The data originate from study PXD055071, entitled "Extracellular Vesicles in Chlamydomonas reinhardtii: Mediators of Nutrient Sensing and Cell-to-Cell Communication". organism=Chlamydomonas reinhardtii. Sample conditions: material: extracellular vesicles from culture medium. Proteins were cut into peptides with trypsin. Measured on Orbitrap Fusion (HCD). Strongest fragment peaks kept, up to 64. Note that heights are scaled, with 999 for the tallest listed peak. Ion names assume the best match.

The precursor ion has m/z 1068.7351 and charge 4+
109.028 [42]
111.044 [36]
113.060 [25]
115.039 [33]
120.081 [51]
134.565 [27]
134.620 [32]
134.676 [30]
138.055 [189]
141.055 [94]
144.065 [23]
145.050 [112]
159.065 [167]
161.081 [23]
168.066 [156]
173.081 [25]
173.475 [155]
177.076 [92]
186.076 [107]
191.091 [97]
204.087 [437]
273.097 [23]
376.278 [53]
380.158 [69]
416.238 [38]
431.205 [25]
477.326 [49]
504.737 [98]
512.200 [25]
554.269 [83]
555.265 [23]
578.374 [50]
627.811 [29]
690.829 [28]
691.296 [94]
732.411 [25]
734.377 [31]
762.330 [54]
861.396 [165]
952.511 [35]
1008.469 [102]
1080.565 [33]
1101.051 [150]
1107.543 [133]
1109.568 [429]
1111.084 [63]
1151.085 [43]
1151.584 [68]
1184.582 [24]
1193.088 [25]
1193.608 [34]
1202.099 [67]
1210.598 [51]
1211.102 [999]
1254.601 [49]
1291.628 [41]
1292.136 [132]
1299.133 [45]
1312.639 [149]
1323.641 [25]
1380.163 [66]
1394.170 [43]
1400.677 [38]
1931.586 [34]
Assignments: 120.081 (imm(F)), 138.055 (HexNAc fragment), 144.065 (HexNAc fragment), 168.066 (HexNAc-2H2O), 186.076 (HexNAc-H2O), 204.087 (HexNAc), 376.278 (y1), 416.238 (b2), 477.326 (y2), 512.200 (HexHexNAcFuc), 578.374 (y3), 691.296 (b4), 732.411 (y5-NH3), 762.330 (b5), 861.396 (b6), 1008.469 (b7), 1107.543 (b8), 1109.568 (Y0^2+), 1211.102 (Y1^2+), 1254.601 (b9), 1312.639 (Y2^2+), 1323.641 (b10-H2O)
Suggested sequence: (+229.16)-ADC(+57.02)DAVFVFSGAGN(+2053.77)TTK(+229.16), good, 90%
Modifications: a TMT 6/10/11-plex tag on the N-terminus, carbamidomethylation on C3, an N-glycan of composition HexNAc7Hex3Fuc1 on N14 and a TMT 6/10/11-plex tag on K17
Formula: C171[13C]8H285N29[15N]2O85S
Precursor error: +5.9 ppm
Matched intensity: 59%
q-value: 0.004
Observed mass: 4270.911 Da
Order taken from the database: A1-D2, C3-D4, S10-N14